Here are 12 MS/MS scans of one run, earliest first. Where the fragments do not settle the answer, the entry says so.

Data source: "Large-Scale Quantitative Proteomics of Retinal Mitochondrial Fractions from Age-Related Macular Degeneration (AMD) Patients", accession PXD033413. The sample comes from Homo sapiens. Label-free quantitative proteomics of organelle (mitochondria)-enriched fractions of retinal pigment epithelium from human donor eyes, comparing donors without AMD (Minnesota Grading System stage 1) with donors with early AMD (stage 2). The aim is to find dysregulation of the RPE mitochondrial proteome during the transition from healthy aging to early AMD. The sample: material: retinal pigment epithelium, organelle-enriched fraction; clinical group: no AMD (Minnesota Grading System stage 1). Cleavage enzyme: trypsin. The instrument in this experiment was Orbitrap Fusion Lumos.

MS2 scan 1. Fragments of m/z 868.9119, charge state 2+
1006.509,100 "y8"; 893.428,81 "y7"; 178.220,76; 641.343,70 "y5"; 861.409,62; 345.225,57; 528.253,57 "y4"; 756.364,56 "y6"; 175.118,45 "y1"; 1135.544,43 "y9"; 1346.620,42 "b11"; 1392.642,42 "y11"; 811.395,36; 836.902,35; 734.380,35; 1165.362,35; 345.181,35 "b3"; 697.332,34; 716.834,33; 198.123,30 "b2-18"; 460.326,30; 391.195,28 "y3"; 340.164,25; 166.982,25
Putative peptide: SKEEQELHDIHS[Formyl]TR, 65% / SKEEQELHDIHST[Formyl]R, 25%
Organism: Homo sapiens

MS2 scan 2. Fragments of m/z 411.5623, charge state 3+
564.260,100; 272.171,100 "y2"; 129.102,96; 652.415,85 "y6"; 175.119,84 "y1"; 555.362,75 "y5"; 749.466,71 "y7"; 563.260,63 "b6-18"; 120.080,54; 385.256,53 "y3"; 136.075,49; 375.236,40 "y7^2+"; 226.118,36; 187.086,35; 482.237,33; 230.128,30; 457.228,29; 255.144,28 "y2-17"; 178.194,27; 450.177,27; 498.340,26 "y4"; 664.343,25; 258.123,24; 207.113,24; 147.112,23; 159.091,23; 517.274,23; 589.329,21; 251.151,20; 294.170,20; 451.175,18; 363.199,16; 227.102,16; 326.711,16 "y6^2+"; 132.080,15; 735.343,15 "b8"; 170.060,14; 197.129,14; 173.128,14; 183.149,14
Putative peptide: D[Dehydrated]SGNKPPGLLPR, 65% / DS[Dehydrated]GNKPPGLLPR, 20% / other, 15%
Organism: Homo sapiens

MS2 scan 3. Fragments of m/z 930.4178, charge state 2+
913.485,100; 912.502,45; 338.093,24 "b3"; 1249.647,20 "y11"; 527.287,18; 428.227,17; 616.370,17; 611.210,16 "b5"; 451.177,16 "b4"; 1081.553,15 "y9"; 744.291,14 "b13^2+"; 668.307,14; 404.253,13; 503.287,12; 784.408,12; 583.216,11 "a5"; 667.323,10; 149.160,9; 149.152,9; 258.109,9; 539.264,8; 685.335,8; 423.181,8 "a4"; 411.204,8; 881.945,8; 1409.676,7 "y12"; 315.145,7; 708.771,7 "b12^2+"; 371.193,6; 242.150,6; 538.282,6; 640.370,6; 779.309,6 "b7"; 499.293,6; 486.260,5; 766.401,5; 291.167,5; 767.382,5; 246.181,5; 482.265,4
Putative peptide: C[Pyro-carbamidomethyl]GHLC[Carbamidomethyl]PAPC[Carbamidomethyl]HDQALIK, 40% / other, 60%

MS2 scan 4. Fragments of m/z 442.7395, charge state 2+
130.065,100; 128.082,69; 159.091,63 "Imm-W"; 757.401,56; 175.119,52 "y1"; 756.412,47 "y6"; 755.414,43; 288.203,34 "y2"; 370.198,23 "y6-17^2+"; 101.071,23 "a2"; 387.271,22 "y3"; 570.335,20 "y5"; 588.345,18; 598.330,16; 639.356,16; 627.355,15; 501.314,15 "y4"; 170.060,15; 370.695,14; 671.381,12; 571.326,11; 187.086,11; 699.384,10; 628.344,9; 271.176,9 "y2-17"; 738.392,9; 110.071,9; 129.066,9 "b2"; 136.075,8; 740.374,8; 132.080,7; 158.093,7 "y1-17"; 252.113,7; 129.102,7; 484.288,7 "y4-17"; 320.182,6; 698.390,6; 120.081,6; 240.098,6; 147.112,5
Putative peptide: GAWS[Dehydrated]NVLR, 75% / other, 25%

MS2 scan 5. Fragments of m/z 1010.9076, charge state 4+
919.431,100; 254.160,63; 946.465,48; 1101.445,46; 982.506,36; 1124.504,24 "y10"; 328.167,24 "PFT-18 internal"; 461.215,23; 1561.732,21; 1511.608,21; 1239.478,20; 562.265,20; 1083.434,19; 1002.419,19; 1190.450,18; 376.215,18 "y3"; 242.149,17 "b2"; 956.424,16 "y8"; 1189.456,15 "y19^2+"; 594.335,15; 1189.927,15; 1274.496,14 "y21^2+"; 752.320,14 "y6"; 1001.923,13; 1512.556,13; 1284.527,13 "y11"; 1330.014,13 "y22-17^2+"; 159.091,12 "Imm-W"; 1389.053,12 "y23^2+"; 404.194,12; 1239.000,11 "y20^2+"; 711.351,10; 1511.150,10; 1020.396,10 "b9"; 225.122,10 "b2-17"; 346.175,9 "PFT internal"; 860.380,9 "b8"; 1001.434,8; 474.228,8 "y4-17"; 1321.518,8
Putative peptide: LQSGAWGC[Carbamidomethyl]C[Carbamidomethyl]PFTQAVC[Carbamidomethyl]C[Carbamidomethyl]ED[Dehydrated]HIHC[Carbamidomethyl]C[Carbamidomethyl]PAGFTC[Carbamidomethyl]DTQK, 35% / other, 65%

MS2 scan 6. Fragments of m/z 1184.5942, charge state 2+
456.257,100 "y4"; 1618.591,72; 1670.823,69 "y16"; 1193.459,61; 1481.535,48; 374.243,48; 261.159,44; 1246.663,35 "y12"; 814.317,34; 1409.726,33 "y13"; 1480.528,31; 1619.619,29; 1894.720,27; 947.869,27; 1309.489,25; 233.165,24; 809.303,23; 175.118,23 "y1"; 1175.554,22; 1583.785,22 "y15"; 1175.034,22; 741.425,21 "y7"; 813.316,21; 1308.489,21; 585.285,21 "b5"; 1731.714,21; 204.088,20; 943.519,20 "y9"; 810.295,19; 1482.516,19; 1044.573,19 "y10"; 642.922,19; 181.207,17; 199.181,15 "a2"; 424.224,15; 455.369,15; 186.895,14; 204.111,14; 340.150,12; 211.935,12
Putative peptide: LLQDDISSSYTTTTTITAPPSR, 90%
Modified residues: none | Error: -2.8 ppm | Matched intensity: 33% | Organism: Homo sapiens

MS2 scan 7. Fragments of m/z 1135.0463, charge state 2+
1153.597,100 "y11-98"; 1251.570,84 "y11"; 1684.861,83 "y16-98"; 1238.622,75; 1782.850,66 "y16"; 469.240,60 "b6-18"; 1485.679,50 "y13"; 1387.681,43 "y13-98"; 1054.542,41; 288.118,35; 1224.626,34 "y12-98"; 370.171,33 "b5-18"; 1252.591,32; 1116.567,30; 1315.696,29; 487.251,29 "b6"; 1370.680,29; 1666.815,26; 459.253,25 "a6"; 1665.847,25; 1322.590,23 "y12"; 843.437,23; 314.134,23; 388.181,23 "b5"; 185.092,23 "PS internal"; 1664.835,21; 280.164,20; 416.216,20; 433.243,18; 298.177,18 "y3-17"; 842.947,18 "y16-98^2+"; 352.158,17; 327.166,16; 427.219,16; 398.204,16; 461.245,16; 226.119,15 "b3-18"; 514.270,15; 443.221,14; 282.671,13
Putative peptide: AATSGVPSIYAPSTYAHLS[Phospho]PAK, 55% / other, 45%

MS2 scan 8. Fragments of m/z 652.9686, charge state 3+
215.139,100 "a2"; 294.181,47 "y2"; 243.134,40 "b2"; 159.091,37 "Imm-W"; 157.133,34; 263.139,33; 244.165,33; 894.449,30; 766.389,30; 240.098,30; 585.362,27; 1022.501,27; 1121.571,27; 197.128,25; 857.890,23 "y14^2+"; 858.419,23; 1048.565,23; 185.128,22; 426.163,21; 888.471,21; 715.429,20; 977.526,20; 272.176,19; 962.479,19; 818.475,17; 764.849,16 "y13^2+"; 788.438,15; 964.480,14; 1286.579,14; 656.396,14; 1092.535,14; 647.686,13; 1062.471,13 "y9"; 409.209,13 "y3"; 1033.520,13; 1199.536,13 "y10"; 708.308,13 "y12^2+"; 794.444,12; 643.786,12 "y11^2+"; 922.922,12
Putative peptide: IEWLESHQDAD[Dehydrated]IEDFK, 40% / IEWLESHQD[Dehydrated]ADIEDFK, 40% / other, 20%

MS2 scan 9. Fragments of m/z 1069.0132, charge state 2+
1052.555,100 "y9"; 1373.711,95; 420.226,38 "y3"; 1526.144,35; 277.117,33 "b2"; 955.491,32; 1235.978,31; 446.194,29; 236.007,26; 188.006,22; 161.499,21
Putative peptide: FEDGVTNPSHPFAFGIC[Carbamidomethyl]IK with an M+1 precursor, 90%
Modified residues: carbamidomethylation on C17 | Matched intensity: 37% | Organism: Homo sapiens

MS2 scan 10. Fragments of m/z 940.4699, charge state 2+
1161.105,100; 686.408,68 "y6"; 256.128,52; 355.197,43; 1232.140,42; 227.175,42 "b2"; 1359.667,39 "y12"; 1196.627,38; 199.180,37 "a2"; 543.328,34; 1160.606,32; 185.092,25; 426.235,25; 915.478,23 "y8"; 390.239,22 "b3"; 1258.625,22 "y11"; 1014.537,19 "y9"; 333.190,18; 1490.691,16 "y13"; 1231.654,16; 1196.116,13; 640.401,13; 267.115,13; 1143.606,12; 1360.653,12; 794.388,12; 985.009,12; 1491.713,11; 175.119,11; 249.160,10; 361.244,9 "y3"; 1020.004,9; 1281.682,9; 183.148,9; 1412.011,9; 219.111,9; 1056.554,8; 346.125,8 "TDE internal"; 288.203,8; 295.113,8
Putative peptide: ILYMTDEVNDPS[Formyl]LTIK, 85% / other, 15%
Modified residues: formylation on S12 | Error: -1.7 ppm | Matched intensity: 33% | Organism: Homo sapiens

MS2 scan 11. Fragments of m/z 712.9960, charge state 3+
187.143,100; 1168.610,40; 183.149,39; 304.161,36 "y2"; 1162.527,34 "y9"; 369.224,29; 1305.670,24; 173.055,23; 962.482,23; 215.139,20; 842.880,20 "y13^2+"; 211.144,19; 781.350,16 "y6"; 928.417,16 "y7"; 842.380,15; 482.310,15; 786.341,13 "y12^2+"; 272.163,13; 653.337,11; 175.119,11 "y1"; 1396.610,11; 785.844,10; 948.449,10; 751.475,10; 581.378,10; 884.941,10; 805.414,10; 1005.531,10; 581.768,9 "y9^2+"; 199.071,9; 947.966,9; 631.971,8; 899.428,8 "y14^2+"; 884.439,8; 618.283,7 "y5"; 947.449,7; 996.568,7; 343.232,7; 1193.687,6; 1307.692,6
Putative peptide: NGAPIIM[Oxidation]S[Formyl]FPHFYQADER, 85% / other, 15%
Modified residues: oxidation on M7 and formylation on S8 | Error: -3.4 ppm | Matched intensity: 25% | Organism: Homo sapiens

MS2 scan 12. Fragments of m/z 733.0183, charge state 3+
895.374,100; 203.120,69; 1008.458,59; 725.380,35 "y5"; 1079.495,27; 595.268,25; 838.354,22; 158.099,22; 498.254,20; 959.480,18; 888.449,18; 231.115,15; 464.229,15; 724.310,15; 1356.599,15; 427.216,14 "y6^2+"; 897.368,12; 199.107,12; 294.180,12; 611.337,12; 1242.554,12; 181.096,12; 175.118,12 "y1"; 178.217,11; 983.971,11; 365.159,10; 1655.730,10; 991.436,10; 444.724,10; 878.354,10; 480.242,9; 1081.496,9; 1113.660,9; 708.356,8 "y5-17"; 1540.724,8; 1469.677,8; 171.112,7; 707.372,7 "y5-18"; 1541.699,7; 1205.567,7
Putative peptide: QLSQQSDGDRDLQEHRQR with an M+1 precursor, 50% / other, 50%